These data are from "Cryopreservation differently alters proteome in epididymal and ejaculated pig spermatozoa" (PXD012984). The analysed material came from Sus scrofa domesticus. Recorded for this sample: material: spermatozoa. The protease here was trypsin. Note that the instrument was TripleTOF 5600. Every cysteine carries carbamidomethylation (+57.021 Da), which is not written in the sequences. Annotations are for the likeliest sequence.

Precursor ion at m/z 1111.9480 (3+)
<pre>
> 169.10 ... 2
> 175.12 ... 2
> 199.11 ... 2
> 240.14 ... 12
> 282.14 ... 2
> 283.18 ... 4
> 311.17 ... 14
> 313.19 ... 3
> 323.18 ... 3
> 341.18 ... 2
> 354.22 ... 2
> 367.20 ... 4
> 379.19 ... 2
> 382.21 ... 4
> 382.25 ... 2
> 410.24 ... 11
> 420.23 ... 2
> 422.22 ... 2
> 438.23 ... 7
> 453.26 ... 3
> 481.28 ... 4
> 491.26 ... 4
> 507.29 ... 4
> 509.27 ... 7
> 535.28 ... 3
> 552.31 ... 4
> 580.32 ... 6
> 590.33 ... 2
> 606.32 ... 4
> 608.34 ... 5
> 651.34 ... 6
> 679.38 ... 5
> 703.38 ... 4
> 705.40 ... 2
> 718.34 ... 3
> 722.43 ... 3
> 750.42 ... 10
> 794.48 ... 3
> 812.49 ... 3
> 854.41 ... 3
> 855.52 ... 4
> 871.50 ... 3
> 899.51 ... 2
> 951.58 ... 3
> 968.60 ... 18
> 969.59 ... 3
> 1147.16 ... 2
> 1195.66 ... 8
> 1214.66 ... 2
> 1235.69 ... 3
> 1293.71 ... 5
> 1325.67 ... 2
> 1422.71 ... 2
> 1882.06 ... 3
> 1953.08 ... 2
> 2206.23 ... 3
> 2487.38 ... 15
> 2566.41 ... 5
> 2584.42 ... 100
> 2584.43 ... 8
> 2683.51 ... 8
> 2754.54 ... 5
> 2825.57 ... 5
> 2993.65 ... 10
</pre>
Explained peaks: 169.10 -> int(AP), 175.12 -> y1, 199.11 -> int(PT), 240.14 -> b3, 282.14 -> int(PPS), 311.17 -> int(PAAA), 313.19 -> a4, 341.18 -> b4, 367.20 -> int(APTP), 410.24 -> a5, 420.23 -> b5-H2O, 438.23 -> b5, 491.26 -> b6-H2O, 507.29 -> int(PAAAVP), 509.27 -> b6, 651.34 -> b8, 750.42 -> b9, 855.52 -> y7, 951.58 -> y8-NH3, 968.60 -> y8, 1147.16 -> y22++, 1195.66 -> y23++, 1235.69 -> y24-NH3++, 1882.06 -> y17, 1953.08 -> y18, 2206.23 -> y21, 2487.38 -> y24, 2566.41 -> y25-H2O, 2584.42 -> y25, 2683.51 -> y26, 2754.54 -> y27, 2825.57 -> y28, 2993.65 -> y30
Top candidate: AAPTPAAAVPPPSPGVAPVPTGVFTDIPISNIRR
Posterior probability: 0.90
Lower-ranked matches: nothing close
Mods: none
Formula: C152H245N41O43
Calculated monoisotopic mass: 3332.8245 Da
Precursor error: -0.7 ppm
Matched intensity: 74%
Precursor neutral mass: 3332.822 Da
Residues whose order the peaks leave open: A1-P3, P14-V16, P18-D26, P28-R33